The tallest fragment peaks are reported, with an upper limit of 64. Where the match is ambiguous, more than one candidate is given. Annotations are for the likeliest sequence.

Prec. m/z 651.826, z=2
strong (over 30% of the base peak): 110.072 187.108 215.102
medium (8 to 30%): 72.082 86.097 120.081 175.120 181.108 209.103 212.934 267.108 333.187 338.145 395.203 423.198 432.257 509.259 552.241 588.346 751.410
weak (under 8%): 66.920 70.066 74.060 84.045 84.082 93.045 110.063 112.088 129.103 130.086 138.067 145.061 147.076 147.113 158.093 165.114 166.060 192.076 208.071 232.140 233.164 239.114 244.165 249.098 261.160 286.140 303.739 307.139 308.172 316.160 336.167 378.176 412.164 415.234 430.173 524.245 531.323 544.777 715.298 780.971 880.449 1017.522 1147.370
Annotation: 175.120 is y1, 232.140 is y2, 333.187 is y3, 432.257 is y4, 531.323 is y5, 588.346 is y6, 751.410 is y7, 880.449 is y8, 509.259 is y9++, 544.777 is y10++, 215.102 is b2, 286.140 is b3, 423.198 is b4, 552.241 is b5, 715.298 is b6, 158.093 is y1-NH3, 316.160 is y3-NH3, 415.234 is y4-NH3, 187.108 is a2, 395.203 is a4, 524.245 is a5, 181.108 is AH-CO internal, 209.103 is AH internal, 239.114 is HE-CO internal, 249.098 is HE-H2O internal, 267.108 is HE internal, 308.172 is VAH internal, 338.145 is AHE internal, 412.164 is HEY-H2O internal, 430.173 is HEY internal, 72.082 is imm. V, 74.060 is imm. T, 84.045 is imm. E-H2O, 110.072 is imm. H, 112.088 is imm. R-NH3
Best candidate: DVAHEYGVVTGR
How sure: 99%
Formula: C56H87N17O19
Calculated monoisotopic mass: 1301.6364 Da
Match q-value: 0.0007
From protein: Adenylosuccinate synthetase (purA, A0ABN9YI06)
Precursor neutral mass: 1301.637 Da
Order not fixed by the main ion series: D1-V2

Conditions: Sample species: Fructobacillus tropaeoli. The sample: strain: CRL 2034; material: cell-free extract; medium: MRSf; time: 24 h growth; extract: size-exclusion chromatography selenium peak fraction, trypsin digest. Protease for the digest: trypsin. Recorded with HCD fragmentation (instrument: Q Exactive HF).